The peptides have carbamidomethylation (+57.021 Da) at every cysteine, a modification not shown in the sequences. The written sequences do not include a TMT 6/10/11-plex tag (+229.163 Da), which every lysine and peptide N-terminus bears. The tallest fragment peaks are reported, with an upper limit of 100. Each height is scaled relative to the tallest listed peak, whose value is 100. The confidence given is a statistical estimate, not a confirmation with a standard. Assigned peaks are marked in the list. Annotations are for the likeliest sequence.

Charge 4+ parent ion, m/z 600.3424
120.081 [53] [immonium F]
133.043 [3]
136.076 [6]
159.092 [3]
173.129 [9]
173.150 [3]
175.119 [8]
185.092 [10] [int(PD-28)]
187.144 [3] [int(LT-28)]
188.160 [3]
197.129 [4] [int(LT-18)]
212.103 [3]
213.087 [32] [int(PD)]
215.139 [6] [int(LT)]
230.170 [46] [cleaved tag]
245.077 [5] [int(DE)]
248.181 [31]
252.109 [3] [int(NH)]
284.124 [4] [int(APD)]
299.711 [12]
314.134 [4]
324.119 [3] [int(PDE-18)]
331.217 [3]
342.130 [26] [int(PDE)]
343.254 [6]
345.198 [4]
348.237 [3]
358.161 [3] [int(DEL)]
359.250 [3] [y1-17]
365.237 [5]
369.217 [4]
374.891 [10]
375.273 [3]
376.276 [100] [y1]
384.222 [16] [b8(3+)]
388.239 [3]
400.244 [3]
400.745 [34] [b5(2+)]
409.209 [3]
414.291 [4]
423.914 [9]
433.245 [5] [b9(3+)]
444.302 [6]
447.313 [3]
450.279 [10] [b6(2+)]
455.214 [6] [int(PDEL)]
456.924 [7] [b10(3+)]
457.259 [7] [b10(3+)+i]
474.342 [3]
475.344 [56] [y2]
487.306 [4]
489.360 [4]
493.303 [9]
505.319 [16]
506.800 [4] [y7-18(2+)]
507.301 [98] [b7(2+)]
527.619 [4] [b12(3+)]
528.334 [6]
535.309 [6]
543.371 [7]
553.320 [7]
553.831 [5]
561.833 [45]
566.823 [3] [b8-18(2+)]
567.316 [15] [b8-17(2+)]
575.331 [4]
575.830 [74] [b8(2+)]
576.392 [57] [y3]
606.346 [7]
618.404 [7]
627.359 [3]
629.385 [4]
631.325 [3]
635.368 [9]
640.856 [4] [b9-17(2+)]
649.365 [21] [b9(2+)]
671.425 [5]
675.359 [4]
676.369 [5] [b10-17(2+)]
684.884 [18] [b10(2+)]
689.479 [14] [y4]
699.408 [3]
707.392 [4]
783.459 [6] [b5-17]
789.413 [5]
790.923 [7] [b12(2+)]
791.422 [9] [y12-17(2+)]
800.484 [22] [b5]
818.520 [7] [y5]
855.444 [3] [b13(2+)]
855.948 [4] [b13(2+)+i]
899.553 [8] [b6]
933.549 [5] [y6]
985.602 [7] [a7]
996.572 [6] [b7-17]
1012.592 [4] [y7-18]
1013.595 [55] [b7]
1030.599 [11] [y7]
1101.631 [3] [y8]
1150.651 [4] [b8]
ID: RVSLDVNHFAPDELTVK
Estimated probability: 99%
Alternatives: nothing close
Mods: only the fixed ones; Calculated monoisotopic mass: 2397.3422 Da; Share of listed intensity explained: 74%; Bonds covered: 12 of 16; Order not fixed by the main ion series: R1-D5

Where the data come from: Biological source: Homo sapiens. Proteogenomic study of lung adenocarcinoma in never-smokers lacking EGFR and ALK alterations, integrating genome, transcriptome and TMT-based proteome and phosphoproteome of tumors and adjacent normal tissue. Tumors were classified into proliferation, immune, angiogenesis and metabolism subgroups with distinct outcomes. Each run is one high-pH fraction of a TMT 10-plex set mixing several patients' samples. Proteolysis: trypsin. The peptide ions were fragmented by HCD; the mass spectrometer was Q Exactive.